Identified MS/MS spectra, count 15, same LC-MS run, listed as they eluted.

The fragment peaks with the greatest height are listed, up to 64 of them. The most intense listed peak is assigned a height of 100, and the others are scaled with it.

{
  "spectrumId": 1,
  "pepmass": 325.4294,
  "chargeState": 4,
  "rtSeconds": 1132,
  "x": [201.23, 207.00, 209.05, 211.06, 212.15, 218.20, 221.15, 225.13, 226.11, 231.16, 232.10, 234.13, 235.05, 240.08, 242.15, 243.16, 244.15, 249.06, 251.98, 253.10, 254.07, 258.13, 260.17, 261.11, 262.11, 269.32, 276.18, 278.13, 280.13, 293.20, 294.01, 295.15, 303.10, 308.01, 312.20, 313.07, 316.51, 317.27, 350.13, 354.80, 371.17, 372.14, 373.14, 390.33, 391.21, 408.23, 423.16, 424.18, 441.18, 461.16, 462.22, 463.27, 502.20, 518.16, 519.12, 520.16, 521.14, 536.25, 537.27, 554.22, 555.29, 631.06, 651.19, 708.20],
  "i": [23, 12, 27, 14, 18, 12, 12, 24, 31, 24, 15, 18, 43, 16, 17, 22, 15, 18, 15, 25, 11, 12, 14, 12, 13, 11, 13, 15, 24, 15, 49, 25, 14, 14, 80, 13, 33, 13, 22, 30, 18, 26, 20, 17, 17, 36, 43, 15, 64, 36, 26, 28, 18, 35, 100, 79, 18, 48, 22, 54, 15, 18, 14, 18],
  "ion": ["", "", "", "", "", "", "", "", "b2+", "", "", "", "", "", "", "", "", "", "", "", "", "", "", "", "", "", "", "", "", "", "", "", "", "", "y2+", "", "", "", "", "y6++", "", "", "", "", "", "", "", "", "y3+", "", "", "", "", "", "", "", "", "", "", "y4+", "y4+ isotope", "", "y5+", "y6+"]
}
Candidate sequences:
1. KPHDLGPLEHR (confidence 99%)
Modified residues: none
Calculated monoisotopic mass: 1297.6891 Da
Share of listed intensity explained: 19%
Bonds covered: 6 of 10

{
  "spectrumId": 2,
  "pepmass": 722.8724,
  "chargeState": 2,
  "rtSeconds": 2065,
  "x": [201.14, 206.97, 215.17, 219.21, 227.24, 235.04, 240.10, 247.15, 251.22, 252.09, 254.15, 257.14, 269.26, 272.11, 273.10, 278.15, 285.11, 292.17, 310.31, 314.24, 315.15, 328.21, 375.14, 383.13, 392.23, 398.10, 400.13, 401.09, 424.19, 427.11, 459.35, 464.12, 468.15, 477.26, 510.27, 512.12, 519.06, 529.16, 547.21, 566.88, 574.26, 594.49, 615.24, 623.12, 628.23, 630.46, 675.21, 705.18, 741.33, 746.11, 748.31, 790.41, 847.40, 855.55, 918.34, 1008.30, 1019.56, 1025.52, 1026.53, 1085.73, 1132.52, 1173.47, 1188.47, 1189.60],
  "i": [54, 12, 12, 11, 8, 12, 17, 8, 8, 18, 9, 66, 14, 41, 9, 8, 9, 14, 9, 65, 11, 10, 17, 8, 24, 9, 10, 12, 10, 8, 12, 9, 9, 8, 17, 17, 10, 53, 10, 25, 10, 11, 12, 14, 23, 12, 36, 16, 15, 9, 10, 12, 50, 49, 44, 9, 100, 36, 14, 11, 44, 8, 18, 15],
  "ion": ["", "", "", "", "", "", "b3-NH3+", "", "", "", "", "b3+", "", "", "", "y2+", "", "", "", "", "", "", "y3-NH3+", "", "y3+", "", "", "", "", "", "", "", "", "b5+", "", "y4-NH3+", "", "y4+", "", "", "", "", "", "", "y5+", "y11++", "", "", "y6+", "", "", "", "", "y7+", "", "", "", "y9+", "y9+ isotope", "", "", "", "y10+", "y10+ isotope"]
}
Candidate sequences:
1. GQAYGINLVHNMK (confidence 99%)
Modified residues: none
Calculated monoisotopic mass: 1443.7293 Da
Share of listed intensity explained: 31%
Bonds covered: 10 of 12

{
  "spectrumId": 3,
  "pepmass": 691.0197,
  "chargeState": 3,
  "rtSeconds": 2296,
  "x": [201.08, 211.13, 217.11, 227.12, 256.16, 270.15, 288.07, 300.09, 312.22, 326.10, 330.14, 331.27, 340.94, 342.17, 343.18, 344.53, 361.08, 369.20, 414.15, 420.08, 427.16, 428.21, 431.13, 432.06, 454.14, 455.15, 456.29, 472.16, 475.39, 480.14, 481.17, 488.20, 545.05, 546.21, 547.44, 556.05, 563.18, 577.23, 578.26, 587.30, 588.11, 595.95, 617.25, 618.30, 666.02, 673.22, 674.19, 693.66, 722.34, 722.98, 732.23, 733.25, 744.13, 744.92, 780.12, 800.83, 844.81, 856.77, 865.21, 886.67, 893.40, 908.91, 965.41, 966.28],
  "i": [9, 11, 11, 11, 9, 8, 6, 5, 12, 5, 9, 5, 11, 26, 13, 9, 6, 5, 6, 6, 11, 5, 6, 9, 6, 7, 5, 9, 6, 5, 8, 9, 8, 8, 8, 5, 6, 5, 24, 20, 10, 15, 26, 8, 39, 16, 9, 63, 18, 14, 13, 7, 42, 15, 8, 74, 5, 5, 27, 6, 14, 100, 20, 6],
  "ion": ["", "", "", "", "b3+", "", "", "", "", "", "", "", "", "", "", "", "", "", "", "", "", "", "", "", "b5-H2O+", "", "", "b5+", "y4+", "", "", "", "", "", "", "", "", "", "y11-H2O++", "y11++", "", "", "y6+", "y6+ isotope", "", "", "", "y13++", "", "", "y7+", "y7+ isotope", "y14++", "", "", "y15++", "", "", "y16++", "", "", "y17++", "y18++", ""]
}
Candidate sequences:
1. AALSELTPDRLGDDAASNVR (confidence 99%)
Modified residues: none
Calculated monoisotopic mass: 2070.0342 Da
Share of listed intensity explained: 50%
Bonds covered: 10 of 19

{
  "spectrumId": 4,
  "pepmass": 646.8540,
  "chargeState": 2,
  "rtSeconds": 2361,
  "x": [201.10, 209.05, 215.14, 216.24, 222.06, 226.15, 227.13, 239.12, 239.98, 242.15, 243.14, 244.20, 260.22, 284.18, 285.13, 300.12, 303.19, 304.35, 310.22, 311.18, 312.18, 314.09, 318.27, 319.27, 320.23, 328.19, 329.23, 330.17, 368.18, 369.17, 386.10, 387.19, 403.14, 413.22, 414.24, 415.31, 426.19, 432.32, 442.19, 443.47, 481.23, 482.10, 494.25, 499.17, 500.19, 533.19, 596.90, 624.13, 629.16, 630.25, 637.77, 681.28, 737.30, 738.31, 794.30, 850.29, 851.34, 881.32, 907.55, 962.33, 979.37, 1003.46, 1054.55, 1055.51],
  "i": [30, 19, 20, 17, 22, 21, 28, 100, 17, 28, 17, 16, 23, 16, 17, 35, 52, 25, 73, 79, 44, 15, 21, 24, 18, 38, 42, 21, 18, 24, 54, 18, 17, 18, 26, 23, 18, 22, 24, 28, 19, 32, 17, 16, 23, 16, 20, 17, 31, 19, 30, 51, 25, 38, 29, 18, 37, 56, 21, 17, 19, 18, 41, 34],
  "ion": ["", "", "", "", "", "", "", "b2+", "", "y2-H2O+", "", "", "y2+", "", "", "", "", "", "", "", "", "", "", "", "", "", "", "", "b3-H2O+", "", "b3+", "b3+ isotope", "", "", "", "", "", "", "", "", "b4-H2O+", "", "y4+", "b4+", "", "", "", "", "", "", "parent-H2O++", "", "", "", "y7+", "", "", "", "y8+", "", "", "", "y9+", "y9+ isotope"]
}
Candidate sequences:
1. THFLQTASFLK (confidence 99%)
Modified residues: none
Calculated monoisotopic mass: 1291.6925 Da
Share of listed intensity explained: 25%
Bonds covered: 5 of 10

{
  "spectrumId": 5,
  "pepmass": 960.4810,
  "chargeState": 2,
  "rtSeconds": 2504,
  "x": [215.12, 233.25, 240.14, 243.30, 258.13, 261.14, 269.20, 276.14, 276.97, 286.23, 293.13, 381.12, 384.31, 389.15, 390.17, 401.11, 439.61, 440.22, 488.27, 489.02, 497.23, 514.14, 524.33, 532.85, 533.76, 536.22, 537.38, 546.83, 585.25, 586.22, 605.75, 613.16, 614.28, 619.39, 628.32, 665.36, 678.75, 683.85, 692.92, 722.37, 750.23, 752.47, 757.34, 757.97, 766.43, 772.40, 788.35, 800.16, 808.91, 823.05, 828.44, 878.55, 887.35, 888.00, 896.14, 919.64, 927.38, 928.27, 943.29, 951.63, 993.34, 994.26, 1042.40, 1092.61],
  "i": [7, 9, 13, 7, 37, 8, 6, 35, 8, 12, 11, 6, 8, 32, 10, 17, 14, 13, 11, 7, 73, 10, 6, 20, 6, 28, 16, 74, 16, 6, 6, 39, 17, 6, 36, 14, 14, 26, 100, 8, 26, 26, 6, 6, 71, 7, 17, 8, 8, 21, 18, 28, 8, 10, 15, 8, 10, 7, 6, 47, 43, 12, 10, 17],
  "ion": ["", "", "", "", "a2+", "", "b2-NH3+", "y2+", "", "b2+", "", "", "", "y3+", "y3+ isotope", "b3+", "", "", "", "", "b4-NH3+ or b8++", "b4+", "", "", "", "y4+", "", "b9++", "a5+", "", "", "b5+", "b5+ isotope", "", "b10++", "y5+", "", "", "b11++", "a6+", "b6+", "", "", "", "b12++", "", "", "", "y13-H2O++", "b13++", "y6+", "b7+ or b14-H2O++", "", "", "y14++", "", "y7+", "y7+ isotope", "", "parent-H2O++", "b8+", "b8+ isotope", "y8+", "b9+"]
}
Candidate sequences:
1. ERDLVHQDVYEFLEK (confidence 99%)
Modified residues: none
Calculated monoisotopic mass: 1918.9425 Da
Share of listed intensity explained: 73%
Bonds covered: 13 of 14

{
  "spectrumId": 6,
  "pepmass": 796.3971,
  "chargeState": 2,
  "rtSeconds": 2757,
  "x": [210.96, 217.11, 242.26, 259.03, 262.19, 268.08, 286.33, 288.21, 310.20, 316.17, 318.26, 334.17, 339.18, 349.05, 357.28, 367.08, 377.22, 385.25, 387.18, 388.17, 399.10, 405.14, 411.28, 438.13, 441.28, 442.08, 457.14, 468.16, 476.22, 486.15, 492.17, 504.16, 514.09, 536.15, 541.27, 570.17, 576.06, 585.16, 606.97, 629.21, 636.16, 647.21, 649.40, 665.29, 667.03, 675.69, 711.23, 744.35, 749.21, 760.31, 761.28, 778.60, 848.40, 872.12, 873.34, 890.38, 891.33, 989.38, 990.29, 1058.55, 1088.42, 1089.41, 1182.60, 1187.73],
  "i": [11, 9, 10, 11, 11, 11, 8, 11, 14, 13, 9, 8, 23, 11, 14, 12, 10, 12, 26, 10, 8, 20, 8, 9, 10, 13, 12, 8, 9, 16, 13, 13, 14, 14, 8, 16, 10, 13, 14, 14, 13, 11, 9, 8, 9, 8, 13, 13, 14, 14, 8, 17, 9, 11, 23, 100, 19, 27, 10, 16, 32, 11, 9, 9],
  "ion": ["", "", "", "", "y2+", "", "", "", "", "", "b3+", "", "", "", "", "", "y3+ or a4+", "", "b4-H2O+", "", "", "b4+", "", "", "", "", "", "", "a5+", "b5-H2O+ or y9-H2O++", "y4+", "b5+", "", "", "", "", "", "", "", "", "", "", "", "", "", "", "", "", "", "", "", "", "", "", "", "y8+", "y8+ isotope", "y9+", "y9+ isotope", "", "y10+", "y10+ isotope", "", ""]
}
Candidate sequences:
1. VAFSVVVPSVDDDDK (confidence 99%)
Modified residues: none
Calculated monoisotopic mass: 1590.7777 Da
Share of listed intensity explained: 36%
Bonds covered: 7 of 14

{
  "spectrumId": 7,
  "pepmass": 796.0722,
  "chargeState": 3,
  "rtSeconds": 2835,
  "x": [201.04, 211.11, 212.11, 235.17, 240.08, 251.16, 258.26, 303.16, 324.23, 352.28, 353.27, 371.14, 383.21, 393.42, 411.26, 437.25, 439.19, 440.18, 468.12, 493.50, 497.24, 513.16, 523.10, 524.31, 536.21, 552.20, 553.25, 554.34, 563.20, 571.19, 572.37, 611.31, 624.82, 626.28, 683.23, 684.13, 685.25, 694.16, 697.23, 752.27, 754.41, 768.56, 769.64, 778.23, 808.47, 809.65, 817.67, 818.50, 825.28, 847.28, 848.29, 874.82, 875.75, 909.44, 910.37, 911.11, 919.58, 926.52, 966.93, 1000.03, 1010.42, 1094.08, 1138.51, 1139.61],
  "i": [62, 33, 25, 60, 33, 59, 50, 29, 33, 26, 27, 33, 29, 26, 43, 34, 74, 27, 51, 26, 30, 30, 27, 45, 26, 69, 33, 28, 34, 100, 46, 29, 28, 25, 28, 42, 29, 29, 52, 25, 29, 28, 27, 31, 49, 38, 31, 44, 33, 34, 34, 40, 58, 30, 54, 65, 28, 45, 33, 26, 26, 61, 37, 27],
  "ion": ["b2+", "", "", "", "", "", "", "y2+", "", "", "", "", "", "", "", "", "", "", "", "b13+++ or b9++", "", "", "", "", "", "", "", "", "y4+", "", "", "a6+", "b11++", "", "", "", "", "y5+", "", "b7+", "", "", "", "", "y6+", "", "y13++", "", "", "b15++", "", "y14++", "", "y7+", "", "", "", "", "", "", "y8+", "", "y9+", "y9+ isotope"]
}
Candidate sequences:
1. TVSTLHLPHFDQTTNMFIQR (confidence 99%)
Modified residues: none
Calculated monoisotopic mass: 2385.1899 Da
Share of listed intensity explained: 22%
Bonds covered: 10 of 19

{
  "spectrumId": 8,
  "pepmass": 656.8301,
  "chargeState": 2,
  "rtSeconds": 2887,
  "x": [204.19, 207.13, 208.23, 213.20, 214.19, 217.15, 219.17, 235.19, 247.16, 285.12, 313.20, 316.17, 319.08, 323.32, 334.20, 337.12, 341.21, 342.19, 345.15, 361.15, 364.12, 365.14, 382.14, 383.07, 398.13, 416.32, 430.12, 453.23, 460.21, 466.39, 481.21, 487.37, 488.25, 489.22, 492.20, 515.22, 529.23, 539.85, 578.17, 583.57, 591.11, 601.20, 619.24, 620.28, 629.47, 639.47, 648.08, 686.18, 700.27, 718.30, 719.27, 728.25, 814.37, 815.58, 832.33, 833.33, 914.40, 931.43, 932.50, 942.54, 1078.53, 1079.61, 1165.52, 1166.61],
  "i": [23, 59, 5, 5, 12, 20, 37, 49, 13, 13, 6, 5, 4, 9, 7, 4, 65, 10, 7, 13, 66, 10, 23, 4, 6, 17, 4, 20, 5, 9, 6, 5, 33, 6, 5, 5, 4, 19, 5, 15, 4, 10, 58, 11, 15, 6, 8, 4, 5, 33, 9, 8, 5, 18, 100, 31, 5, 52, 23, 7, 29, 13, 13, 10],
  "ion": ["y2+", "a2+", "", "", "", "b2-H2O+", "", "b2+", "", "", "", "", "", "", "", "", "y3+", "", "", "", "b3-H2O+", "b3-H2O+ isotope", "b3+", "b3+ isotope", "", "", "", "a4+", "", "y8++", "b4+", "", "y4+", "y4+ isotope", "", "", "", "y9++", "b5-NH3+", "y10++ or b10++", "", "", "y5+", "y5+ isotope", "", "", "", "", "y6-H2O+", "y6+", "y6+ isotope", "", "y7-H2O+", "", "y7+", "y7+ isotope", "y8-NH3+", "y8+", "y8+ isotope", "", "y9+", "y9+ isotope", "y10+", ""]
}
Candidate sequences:
1. FSFVNVMFHGK (confidence 99%)
Modified residues: none
Calculated monoisotopic mass: 1311.6434 Da
Share of listed intensity explained: 74%
Bonds covered: 9 of 10

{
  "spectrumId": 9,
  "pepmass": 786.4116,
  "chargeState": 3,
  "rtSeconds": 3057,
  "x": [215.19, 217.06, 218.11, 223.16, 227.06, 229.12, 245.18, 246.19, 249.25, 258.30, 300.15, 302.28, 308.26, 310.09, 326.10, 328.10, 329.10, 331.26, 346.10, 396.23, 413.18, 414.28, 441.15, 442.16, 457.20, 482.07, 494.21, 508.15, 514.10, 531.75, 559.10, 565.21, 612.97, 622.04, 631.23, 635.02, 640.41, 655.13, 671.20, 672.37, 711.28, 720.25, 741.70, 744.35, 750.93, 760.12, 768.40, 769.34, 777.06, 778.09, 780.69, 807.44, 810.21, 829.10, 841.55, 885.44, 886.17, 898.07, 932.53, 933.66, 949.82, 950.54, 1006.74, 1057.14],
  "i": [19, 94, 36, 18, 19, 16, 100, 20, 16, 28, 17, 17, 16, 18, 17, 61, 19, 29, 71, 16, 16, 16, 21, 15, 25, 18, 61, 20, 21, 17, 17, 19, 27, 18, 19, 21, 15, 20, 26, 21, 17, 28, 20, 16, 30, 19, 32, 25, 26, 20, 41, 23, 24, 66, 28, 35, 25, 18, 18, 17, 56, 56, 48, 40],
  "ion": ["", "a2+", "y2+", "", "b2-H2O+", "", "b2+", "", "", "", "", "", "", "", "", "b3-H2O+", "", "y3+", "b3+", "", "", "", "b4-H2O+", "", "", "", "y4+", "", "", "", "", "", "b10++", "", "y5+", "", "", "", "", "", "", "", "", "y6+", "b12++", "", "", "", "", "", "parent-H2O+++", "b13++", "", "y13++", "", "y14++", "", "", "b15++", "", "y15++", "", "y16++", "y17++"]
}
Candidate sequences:
1. DETIELTHREFELLHYLAK (confidence 99%)
Modified residues: none
Calculated monoisotopic mass: 2356.2063 Da
Share of listed intensity explained: 50%
Bonds covered: 12 of 18

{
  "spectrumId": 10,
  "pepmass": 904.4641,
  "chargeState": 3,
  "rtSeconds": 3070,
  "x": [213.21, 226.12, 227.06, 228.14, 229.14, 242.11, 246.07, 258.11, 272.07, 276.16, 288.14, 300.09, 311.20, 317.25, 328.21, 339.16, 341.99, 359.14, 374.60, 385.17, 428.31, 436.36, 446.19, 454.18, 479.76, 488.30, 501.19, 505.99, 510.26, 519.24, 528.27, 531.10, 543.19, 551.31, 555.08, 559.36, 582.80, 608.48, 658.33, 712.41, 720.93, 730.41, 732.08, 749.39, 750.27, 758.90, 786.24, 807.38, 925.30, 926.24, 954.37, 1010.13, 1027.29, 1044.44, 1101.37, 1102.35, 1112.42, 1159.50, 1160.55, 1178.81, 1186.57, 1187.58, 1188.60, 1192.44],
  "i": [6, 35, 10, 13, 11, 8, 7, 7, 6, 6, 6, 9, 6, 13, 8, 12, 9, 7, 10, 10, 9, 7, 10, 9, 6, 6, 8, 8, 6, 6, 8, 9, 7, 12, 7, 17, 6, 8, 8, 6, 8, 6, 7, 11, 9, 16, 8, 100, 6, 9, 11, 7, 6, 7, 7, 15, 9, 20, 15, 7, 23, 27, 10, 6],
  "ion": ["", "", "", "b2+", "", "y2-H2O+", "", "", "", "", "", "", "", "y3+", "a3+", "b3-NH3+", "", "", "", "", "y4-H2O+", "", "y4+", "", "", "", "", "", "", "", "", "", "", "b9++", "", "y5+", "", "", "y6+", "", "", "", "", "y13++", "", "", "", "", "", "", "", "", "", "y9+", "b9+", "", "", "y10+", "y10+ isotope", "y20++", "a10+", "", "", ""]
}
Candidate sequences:
1. LNQSNDRLC[Carbamidomethyl]IPQIDEEQVLEGLK (confidence 99%)
Modified residues: carbamidomethylation on C9
Calculated monoisotopic mass: 2710.3596 Da
Share of listed intensity explained: 28%
Bonds covered: 10 of 22

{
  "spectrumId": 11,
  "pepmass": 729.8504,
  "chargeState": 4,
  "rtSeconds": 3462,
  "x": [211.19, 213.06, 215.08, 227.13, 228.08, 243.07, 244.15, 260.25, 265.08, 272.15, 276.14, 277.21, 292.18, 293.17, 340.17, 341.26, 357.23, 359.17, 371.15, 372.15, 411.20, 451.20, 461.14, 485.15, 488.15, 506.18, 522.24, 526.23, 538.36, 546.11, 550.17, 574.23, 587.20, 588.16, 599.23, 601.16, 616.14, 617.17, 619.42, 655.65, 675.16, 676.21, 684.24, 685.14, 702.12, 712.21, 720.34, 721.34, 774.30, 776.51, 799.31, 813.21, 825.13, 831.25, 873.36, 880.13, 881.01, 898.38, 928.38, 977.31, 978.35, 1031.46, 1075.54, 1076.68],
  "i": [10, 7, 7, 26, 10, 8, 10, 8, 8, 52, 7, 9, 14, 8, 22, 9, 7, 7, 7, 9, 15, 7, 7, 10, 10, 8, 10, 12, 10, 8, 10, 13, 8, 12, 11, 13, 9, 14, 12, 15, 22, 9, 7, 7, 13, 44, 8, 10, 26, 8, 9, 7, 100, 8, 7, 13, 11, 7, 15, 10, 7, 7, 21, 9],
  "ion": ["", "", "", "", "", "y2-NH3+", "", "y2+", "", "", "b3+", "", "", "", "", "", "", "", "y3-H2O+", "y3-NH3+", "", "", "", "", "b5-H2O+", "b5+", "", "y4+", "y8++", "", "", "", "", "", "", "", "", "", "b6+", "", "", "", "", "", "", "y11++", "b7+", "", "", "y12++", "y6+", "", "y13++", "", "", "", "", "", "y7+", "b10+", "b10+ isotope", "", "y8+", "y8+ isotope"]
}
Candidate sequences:
1. AGFETLTEAGYQPELAYFEC[Carbamidomethyl]LHELK (confidence 99%)
Modified residues: carbamidomethylation on C20
Calculated monoisotopic mass: 2915.3688 Da
Share of listed intensity explained: 38%
Bonds covered: 13 of 24

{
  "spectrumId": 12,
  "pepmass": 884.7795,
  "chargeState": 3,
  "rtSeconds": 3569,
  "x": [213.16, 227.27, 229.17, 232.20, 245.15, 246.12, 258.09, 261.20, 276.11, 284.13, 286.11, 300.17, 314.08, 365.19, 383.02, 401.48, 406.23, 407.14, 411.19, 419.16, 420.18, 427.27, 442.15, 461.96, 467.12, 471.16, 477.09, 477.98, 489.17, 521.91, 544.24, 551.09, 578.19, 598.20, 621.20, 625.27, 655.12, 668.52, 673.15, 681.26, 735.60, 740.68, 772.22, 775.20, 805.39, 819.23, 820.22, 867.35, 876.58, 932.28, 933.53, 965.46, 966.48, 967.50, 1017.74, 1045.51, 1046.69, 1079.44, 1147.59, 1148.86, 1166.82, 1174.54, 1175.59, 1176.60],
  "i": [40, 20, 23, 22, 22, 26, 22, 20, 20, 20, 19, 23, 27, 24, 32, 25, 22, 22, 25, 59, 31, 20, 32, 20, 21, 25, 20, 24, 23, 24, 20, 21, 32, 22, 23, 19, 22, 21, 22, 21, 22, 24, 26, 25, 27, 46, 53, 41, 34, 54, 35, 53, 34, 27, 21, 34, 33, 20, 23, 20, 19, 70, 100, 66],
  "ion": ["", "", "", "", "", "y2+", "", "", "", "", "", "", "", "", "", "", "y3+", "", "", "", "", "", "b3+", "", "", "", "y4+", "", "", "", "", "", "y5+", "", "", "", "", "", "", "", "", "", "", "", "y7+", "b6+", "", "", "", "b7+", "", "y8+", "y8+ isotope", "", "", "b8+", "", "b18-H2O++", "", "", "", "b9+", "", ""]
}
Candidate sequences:
1. RVWFTELLEPDTSIC[Carbamidomethyl]NLTAC[Carbamidomethyl]VK (confidence 99%)
Modified residues: carbamidomethylation on C15 and carbamidomethylation on C20
Calculated monoisotopic mass: 2651.3087 Da
Share of listed intensity explained: 25%
Bonds covered: 11 of 21

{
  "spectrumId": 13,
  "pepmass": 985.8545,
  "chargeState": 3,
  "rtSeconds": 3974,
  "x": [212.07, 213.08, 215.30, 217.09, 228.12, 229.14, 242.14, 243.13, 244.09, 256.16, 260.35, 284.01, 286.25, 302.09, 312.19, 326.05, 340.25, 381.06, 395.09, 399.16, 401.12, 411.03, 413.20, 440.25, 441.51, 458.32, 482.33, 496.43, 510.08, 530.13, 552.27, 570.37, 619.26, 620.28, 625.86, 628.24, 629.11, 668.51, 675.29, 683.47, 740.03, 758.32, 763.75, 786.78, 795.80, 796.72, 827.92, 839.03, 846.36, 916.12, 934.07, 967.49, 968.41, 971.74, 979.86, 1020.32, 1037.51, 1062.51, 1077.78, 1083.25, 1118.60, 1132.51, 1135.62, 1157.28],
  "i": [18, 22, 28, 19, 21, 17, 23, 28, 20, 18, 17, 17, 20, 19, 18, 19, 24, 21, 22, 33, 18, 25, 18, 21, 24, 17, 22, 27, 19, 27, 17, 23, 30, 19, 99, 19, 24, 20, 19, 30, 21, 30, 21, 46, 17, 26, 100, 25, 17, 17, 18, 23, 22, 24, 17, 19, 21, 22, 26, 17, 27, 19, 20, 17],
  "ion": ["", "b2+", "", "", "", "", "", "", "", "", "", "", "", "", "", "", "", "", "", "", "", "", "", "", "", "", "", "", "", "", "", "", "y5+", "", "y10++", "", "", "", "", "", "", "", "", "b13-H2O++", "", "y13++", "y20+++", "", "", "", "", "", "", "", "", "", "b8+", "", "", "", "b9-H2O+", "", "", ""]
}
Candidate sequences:
1. VLFDRNEYVVELIDRLNTFPFAER (confidence 90%)
Modified residues: none
Calculated monoisotopic mass: 2954.5290 Da
Share of listed intensity explained: 24%
Bonds covered: 6 of 23

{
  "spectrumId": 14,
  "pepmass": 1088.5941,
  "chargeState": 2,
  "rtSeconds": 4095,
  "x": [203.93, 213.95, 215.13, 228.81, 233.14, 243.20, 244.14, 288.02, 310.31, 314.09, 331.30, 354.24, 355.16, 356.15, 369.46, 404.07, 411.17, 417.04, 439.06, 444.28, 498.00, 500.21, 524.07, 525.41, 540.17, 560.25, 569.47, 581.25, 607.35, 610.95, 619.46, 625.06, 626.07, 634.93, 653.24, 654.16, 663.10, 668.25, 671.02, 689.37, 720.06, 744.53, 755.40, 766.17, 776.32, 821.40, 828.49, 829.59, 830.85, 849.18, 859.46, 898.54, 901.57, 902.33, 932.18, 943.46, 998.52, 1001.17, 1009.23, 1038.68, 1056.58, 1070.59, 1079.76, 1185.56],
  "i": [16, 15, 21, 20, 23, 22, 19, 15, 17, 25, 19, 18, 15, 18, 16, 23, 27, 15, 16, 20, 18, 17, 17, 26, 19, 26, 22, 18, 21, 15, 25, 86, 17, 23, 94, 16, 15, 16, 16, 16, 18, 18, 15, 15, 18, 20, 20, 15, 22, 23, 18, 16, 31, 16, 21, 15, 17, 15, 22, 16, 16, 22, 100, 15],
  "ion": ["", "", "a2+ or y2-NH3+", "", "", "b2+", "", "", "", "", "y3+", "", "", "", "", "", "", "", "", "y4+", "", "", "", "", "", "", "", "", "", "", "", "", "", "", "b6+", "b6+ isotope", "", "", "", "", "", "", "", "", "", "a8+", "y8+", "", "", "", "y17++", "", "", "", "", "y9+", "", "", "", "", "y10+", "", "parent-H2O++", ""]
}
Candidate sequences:
1. EISEGHPVTGILDELAAIVGR (confidence 90%)
Modified residues: none
Calculated monoisotopic mass: 2175.1535 Da
Share of listed intensity explained: 27%
Bonds covered: 8 of 20

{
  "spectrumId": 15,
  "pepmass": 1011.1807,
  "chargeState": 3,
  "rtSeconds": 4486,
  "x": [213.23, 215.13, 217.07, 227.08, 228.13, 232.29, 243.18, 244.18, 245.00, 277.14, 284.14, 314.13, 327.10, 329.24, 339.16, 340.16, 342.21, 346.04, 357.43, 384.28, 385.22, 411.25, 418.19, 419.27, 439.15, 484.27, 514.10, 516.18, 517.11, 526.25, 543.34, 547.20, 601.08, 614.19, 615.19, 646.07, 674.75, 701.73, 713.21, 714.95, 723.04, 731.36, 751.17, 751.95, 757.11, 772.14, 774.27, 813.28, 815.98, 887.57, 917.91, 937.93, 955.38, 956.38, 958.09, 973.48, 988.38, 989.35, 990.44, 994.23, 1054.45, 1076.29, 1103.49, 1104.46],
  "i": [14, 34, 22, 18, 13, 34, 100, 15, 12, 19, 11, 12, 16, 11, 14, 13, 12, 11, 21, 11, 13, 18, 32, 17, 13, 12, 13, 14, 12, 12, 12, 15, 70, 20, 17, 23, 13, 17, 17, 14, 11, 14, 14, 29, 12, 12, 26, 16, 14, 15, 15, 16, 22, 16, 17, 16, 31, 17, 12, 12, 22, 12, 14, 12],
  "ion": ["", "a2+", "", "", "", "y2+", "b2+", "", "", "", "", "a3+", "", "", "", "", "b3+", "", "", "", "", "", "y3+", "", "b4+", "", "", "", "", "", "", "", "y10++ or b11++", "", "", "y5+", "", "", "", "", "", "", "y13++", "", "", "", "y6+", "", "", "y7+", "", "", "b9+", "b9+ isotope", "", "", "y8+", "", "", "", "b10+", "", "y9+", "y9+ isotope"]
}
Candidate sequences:
1. LEVPASTWAVFESIGPFPDTLQEVWGR (confidence 99%)
Modified residues: none
Calculated monoisotopic mass: 3030.5127 Da
Share of listed intensity explained: 42%
Bonds covered: 13 of 26

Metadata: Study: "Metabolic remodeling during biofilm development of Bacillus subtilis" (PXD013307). The sample under study is from Bacillus subtilis subsp. subtilis NCIB 3610 = ATCC 6051 = DSM 10. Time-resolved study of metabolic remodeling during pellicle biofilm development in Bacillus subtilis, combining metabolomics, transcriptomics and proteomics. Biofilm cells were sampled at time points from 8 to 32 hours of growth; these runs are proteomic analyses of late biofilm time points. Sample conditions: strain: NCIB 3610; material: pellicle biofilm cells; time: 32 h. Digestion: trypsin. Precursor fragmentation: HCD. Low-resolution MS/MS; allow 0.5 m/z on fragment masses.